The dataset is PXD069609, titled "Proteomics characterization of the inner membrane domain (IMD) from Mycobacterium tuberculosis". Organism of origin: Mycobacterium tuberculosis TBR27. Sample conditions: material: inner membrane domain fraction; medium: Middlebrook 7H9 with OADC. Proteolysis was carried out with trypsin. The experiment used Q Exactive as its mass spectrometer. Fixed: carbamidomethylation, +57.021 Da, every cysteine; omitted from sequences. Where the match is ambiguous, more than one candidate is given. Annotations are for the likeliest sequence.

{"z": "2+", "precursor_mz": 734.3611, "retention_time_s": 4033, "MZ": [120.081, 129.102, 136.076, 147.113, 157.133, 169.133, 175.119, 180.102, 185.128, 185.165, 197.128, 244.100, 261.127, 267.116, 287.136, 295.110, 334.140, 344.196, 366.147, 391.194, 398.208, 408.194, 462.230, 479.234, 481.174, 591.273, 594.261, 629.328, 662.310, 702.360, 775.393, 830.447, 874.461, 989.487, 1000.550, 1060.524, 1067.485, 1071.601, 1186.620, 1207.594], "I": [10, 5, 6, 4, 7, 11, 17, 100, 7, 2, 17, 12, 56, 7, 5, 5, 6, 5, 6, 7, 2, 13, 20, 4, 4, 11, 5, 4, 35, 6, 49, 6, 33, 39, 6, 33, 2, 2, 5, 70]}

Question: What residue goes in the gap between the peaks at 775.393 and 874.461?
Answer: That is a gap of 99.068, so it matches valine (V) (residue mass 99.068).

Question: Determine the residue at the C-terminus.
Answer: Residue: arginine (R).

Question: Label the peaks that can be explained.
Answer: {"y11": 1207.594, "b2": 261.127, "y7": 775.393, "y9": 989.487, "y6": 662.310, "y8": 874.461, "y10": 1060.524, "y4": 462.230, "b2-CH4SO": 197.128, "y1": 175.119, "b3": 408.194, "y5": 591.273, "immonium F": 120.081, "y3": 391.194, "internal M(ox)F-CO": 267.116, "internal LA": 185.128, "internal LA-CO": 157.133, "internal FAD": 334.140, "precursor-CH4SO++": 702.360, "internal M(ox)FA": 366.147, "internal M(ox)F": 295.110, "b3-CH4SO": 344.196, "y2-NH3": 287.136, "b5": 594.261, "b4": 479.234, "b6-CH4SO": 629.328, "internal M(ox)FAD": 481.174}

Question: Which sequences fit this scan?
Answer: LM(ox)FADVLAEASER, high, 99%